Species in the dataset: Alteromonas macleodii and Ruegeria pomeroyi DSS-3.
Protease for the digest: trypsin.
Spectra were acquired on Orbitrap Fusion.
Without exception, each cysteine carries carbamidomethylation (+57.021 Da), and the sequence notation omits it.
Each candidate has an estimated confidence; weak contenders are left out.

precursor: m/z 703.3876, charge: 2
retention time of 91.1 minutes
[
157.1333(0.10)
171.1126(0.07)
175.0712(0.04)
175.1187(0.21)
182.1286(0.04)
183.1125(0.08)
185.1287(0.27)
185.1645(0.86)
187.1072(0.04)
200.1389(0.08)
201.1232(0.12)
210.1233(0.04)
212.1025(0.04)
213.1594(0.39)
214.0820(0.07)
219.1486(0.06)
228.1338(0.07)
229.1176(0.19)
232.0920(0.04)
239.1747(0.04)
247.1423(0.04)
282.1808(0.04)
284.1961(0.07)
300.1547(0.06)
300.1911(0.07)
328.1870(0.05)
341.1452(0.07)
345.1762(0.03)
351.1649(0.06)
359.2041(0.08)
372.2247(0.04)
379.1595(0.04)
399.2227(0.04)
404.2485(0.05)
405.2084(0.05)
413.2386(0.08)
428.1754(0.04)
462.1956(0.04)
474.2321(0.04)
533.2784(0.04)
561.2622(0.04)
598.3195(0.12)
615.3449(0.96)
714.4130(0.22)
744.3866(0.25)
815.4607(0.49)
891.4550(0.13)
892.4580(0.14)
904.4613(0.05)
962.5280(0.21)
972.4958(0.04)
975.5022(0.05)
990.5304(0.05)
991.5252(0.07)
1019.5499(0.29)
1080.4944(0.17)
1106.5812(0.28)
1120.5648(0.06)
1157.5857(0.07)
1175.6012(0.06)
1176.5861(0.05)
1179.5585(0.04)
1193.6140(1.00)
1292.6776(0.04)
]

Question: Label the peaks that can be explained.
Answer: y1 175.1187 | y3 405.2084 | y5 615.3449 | y6 714.4130 | y7 815.4607 | y8 962.5280 | y9 1019.5499 | y10 1106.5812 | y11 1193.6140 | y12 1292.6776 | b2 213.1594 | b3 300.1911 | y5-NH3 598.3195 | y11-H2O 1175.6012 | y11-NH3 1176.5861 | b3-H2O 282.1808 | a2 185.1645 | internal-SS 175.0712 | internal-TV-H2O 183.1125 | internal-VS 187.1072 | internal-TV 201.1232 | internal-SSG-H2O 214.0820 | internal-SSG 232.0920 | internal-SSGF 379.1595

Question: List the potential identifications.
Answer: {"LVSSGFTVPLTER": "99%"}
Looks chimeric with: IAVEVFPNESLGK (2+), giving b2 185.1287 | b3 284.1961 | y4 404.2485 | b4 413.2386 | y7 744.3866 | y8 891.4550 | y9 990.5304